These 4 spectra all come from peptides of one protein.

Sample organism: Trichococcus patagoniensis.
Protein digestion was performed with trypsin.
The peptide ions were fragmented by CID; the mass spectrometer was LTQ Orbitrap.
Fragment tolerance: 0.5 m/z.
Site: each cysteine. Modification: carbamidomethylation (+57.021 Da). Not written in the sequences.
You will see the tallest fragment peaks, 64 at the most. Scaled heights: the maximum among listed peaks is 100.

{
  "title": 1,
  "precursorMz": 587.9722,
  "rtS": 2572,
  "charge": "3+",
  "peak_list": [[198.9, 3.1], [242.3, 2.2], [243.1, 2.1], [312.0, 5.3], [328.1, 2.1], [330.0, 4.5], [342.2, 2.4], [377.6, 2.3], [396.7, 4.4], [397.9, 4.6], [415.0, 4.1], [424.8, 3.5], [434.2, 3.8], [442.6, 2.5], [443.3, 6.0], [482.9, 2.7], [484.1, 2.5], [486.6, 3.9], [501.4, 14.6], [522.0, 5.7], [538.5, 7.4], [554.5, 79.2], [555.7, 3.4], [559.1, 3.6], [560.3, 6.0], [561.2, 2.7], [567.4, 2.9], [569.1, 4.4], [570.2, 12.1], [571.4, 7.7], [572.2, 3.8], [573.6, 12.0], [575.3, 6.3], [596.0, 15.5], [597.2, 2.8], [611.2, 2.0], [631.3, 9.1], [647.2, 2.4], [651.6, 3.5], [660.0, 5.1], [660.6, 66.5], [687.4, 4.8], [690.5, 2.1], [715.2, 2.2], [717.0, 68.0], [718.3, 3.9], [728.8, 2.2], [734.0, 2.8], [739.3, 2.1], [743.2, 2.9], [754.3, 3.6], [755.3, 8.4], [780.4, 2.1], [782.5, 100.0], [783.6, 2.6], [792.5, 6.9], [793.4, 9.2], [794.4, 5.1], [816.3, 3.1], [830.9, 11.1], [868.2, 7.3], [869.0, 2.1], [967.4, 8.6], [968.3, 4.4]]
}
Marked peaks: 501.4 y4; 687.4 y6 +AD; 560.3 y9 2+ +FRE; 596.0 y10 2+ +A; 660.6 y11 2+ +E; 717.0 y12 2+ +L; 782.5 y13 2+ +M; 830.9 y14 2+ +P; 554.5 y14 3+; 443.3 b4; 573.6 b10 2+; 631.3 b11 2+ +D
Possible identities:
1. TPMLEAFREADNVLR (0.99)

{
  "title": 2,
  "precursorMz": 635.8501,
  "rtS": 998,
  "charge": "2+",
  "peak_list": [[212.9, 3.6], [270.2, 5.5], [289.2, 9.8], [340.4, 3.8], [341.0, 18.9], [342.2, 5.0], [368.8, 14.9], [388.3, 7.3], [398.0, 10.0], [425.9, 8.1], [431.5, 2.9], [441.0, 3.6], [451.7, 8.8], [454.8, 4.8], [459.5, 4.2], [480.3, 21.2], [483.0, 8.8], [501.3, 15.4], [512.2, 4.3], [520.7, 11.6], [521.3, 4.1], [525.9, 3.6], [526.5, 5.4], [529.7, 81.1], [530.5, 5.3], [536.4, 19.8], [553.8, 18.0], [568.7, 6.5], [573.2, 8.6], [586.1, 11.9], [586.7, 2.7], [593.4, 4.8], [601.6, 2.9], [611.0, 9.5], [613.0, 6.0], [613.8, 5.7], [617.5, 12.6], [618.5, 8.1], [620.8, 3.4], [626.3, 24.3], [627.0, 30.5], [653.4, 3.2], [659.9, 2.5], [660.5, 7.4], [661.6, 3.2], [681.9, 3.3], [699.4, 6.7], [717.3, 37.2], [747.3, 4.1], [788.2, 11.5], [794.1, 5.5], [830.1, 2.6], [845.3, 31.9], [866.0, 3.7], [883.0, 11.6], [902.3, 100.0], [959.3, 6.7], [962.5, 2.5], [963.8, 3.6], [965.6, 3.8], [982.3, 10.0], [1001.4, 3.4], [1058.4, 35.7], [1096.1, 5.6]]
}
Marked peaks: 289.2 y2 +NR; 573.2 y5 +NAV; 717.3 y7 +GS; 788.2 y8 +A; 845.3 y9 +G; 902.3 y10 +G; 451.7 y10 2+; 1001.4 y11 +V; 501.3 y11 2+; 1058.4 y12 +G; 529.7 y12 2+; 586.1 y13 2+ +I; 212.9 b2 +VI; 270.2 b3 +G; 425.9 b5 +VG; 483.0 b6 +G; 611.0 b8 +AG; 982.3 b12; 520.7 y12-H2O 2+; 341.0 a4; 627.0 p-H2O 2+
Possible identities:
1. VIGVGGAGSNAVNR (0.99)

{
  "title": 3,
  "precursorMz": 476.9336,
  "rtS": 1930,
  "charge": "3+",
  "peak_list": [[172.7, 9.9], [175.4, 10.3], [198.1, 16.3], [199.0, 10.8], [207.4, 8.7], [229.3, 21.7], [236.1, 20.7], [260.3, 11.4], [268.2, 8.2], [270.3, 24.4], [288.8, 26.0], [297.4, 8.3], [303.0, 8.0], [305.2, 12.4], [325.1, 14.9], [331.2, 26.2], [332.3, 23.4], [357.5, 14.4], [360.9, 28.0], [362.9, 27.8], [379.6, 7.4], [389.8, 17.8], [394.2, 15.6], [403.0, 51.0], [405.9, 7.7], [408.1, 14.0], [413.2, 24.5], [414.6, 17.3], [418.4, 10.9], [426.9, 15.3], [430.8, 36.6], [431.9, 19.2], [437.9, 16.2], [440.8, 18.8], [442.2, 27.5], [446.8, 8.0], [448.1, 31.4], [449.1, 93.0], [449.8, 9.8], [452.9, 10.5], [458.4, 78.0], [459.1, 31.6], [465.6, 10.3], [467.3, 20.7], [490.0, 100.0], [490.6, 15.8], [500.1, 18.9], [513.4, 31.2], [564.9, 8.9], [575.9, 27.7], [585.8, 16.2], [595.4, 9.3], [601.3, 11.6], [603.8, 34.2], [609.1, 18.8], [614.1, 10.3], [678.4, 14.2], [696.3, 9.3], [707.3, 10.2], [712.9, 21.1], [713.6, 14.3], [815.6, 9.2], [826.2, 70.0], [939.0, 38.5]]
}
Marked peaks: 288.8 y2 +NR; 403.0 y3 +N; 490.0 y4 +S; 408.1 y7 2+ +VII; 614.1 b6; 826.2 b8 +VI; 513.4 b10 2+ +IS
Possible identities:
1. ANVDTLVIISNNR (0.95)

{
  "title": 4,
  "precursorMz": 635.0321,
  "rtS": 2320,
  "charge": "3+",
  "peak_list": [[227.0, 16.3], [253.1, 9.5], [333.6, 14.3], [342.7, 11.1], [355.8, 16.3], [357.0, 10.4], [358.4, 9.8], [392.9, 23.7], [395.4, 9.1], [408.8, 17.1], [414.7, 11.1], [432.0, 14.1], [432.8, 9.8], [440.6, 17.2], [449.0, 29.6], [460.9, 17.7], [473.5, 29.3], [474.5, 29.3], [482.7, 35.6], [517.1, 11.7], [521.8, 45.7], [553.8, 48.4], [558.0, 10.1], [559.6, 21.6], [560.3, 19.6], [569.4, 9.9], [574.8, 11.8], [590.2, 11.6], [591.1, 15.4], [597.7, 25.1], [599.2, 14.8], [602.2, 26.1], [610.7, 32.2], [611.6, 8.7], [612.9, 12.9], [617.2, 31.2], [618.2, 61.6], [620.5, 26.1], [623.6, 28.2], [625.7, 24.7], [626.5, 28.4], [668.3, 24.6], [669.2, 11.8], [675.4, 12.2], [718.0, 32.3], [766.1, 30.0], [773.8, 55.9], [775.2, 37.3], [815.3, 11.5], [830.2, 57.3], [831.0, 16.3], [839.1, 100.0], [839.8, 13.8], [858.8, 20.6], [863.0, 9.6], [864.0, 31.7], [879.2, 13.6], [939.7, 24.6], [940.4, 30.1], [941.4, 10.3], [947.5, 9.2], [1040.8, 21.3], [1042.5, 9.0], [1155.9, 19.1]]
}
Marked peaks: 392.9 y3 +AFR; 766.1 y6 +MLE; 432.0 y7 2+ +P; 482.7 y8 2+ +T; 610.7 y10 2+ +KK; 668.3 y11 2+ +D; 718.0 y12 2+ +V; 839.1 y14 2+ +EI; 227.0 b2 +LL; 355.8 b3 +E; 569.4 b10 2+; 560.3 b10-H2O 2+
Possible identities:
1. LLEIVDKKTPMLEAFR (0.99)

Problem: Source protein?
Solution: Cell division protein FtsZ (ftsZ, A0A2T5IR51).

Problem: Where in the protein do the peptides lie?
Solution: VIGVGGAGSNAVNR (17-30), ANVDTLVIISNNR (157-169), LLEIVDKKTPMLEAFR (170-185), TPMLEAFREADNVLR (178-192).

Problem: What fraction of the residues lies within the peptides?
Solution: The sequence coverage is 50 of 429 residues, equal to 12%.